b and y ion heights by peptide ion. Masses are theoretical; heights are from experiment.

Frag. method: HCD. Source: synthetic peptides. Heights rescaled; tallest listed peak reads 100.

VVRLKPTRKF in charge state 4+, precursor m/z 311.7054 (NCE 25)
166.086	2	y1
324.695	17	y5++
349.226	10	y8+++
382.249	100	y9+++
450.282	1	y3
551.330	6	y4
596.424	1	b5
648.383	11	y5

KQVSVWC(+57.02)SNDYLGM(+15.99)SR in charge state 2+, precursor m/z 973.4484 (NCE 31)
175.119	11	y1
257.161	32	b2
262.151	11	y2
356.229	79	b3
443.261	37	b4
466.208	47	y4
542.330	84	b5
579.292	11	y5
728.409	37	b6
742.355	58	y6
857.382	11	y7
888.440	11	b7
909.401	16	y15++
971.425	16	y8
1058.457	63	y9
1204.542	26	b10
1218.488	95	y10
1404.567	100	y11
1503.635	11	y12
1590.667	32	y13

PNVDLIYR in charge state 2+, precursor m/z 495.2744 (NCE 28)
175.119	27	y1
212.103	82	b2
311.171	19	b3
338.182	20	y2
426.198	15	b4
451.266	30	y3
539.282	4	b5
564.350	53	y4
652.366	3	b6
679.377	86	y5
778.446	81	y6
892.489	100	y7

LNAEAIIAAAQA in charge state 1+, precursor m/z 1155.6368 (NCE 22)
218.114	2	y2
428.214	2	b4
431.225	3	y5
499.251	20	b5
544.309	18	y6
612.335	54	b6
657.393	6	y7
725.419	43	b7
796.456	62	b8
867.493	98	b9
938.531	100	b10
1066.589	46	b11

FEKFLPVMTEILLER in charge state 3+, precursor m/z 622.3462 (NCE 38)
175.119	52	y1
265.668	1	y4++
277.118	15	b2
304.162	22	y2
381.713	13	b6++
405.213	11	b3
417.246	67	y3
431.247	2	b7++
496.767	2	b8++
530.330	95	y4
547.291	2	b9++
552.282	20	b4
643.414	100	y5
665.366	38	b5
762.419	6	b6
772.456	53	y6
861.487	29	b7
873.504	88	y7
992.527	6	b8
1004.544	44	y8
1093.575	2	b9
1103.613	5	y9
1200.666	3	y10
1222.618	3	b10

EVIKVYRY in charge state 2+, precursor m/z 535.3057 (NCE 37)
229.118	37	b2
338.182	11	y2
342.202	2	b3
364.708	20	y5++
421.250	6	y6++
444.769	15	b7++
470.784	4	y7++
501.246	36	y3
600.314	90	y4
728.409	100	y5
841.493	63	y6

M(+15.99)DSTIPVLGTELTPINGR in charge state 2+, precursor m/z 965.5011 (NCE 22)
232.140	2	y2
263.070	4	b2
346.183	2	y3
350.102	2	b3
451.149	6	b4
556.320	20	y5
564.233	23	b5
657.368	7	y6
683.888	12	y13++
740.430	2	y14++
760.355	4	b7
770.452	2	y7
873.439	6	b8
899.495	4	y8
1000.542	4	y9
1057.564	18	y10
1160.550	2	b11
1170.648	10	y11
1269.716	1	y12
1273.634	2	b12
1366.769	100	y13
1374.682	7	b13
1479.853	2	y14
1580.901	1	y15

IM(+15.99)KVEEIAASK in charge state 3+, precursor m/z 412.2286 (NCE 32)
147.113	51	y1
188.613	4	y4++
195.114	7	b3++
234.145	83	y2
261.127	17	b2
305.182	59	y3
373.691	4	b6++
376.219	100	y4
389.222	6	b3
487.779	12	y9++
488.290	14	b4
489.303	31	y5
561.297	26	y10++
617.333	5	b5
618.346	21	y6
746.375	19	b6
747.388	39	y7
846.457	35	y8
859.459	2	b7